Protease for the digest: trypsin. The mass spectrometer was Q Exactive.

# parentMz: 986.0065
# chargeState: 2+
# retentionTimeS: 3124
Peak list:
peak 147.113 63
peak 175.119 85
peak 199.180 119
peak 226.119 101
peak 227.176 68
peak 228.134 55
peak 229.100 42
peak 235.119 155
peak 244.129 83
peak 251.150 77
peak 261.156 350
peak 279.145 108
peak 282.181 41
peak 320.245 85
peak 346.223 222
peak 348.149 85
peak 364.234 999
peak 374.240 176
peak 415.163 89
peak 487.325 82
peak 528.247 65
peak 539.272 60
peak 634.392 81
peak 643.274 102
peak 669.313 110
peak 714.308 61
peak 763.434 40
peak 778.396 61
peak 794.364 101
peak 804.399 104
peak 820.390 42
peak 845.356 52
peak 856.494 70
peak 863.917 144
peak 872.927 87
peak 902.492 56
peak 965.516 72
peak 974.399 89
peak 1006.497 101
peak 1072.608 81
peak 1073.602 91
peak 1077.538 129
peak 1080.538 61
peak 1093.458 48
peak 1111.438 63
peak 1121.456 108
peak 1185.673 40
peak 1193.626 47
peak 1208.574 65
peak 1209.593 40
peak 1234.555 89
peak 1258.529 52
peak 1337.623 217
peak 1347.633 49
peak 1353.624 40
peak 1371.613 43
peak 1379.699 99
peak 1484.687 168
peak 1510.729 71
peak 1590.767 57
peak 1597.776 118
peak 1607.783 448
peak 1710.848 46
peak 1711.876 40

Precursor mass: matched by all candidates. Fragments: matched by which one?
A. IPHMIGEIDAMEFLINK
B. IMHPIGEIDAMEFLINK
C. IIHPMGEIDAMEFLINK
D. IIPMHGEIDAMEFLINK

Final answer: C, IIHPMGEIDAMEFLINK.

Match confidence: almost certain
What each peak is: 147.113 = y1 +K; 261.156 = y2 +N; 374.240 = y3 +I; 487.325 = y4 +L; 634.392 = y5 +F; 763.434 = y6 +E; 965.516 = y8 +AM; 1080.538 = y9 +D; 1193.626 = y10 +I; 1379.699 = y12 +GE; 1510.729 = y13 +M; 1607.783 = y14 +P; 804.399 = y14++; 872.927 = y15++ +H; 227.176 = b2 +II; 364.234 = b3 +H; 778.396 = b7; 1006.497 = b9 +ID; 1077.538 = b10 +A; 539.272 = b10++; 1208.574 = b11 +M; 1337.623 = b12 +E; 669.313 = b12++; 1484.687 = b13 +F; 1597.776 = b14 +L; 1710.848 = b15 +I; 244.129 = y2-NH3; 1590.767 = y14-NH3; 863.917 = y15-H2O++; 346.223 = b3-H2O; 199.180 = a2; 228.134 = int. IN; 229.100 = int. PM; 235.119 = int. HP; 251.150 = int. IH; 415.163 = int. PMGE; 528.247 = int. PMGEI; 643.274 = int. PMGEID